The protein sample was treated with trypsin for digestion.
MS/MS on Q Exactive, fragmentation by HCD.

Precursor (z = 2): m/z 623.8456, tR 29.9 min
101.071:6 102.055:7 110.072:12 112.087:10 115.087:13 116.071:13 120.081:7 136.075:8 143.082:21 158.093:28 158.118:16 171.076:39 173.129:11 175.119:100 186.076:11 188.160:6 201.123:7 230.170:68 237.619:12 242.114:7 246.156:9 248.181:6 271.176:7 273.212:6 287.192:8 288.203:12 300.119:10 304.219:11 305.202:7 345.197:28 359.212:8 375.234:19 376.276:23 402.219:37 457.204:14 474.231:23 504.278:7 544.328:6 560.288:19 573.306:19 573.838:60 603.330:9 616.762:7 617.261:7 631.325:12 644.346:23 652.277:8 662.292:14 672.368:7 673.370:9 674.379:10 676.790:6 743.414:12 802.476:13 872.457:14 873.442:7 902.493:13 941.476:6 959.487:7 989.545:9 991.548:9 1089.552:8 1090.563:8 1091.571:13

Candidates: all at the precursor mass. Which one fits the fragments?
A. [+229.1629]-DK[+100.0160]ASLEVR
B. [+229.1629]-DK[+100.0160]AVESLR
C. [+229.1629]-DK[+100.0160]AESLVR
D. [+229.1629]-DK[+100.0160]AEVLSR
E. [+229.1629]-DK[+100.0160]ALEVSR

B
Matched b and y ions: 6 for A, 12 for B, 6 for C, 8 for D and 6 for E.

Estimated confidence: 0.90
Ion assignments: immonium E 102.055 | immonium R-NH3 112.087 | y1-NH3 158.093 | y1 175.119 | cleaved tag 230.170 | y2-NH3 271.176 | y2 288.203 | b1 345.197 | y3 375.234 | y4 504.278 | b2 573.306 | b3 644.346 | y6 674.379 | b4 743.414 | b5 872.457 | y7 902.493 | b6-H2O 941.476 | b6 959.487